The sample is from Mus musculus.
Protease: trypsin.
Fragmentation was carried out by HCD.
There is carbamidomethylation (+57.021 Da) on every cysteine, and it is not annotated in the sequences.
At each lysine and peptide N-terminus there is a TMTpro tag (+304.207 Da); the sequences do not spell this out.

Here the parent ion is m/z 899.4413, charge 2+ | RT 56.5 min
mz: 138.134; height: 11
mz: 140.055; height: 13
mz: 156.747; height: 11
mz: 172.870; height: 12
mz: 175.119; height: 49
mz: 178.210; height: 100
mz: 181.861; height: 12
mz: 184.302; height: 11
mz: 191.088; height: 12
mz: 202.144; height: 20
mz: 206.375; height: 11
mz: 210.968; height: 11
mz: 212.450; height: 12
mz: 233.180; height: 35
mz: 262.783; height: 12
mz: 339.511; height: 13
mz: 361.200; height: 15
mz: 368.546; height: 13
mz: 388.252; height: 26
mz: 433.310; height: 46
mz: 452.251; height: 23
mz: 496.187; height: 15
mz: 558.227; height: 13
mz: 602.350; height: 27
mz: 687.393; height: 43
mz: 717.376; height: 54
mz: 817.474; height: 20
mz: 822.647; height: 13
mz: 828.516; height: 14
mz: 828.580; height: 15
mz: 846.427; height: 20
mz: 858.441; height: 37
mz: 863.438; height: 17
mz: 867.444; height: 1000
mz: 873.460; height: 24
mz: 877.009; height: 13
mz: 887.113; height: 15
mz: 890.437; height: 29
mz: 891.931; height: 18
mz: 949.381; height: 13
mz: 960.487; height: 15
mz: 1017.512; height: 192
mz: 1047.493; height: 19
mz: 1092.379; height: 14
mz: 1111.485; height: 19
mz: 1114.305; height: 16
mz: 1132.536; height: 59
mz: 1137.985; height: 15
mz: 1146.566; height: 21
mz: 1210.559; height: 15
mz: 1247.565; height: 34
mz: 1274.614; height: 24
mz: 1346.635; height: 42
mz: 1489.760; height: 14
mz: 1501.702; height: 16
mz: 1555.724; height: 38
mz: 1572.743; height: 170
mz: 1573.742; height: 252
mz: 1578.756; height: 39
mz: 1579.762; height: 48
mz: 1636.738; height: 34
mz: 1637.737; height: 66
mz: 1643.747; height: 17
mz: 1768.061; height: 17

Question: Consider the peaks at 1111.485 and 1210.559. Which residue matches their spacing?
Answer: Difference 99.074, in line with valine (V) (residue mass 99.068).

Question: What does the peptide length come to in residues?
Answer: Length: 13 residues.

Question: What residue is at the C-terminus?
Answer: Arginine [R].

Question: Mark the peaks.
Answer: y1 at 175.119 | y2 at 361.200 | y5 at 687.393 | y7 at 873.460 | y8 at 960.487 | y9 at 1017.512 | y10 at 1132.536 | y11 at 1247.565 | y12 at 1346.635 | b1 at 452.251 | b8 at 1111.485 | b9 at 1210.559 | b3-CH4SO at 602.350 | b4-CH4SO at 717.376 | b8-CH4SO at 1047.493 | b9-CH4SO at 1146.566 | b10-CH4SO at 1274.614 | precursor-CH4SO^2 at 867.444 | precursor-H2O^2 at 890.437

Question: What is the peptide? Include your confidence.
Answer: M[Oxidation]VDDGSGEVQVWR
Chance of being right: 99%

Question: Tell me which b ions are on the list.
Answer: b1, b8 and b9.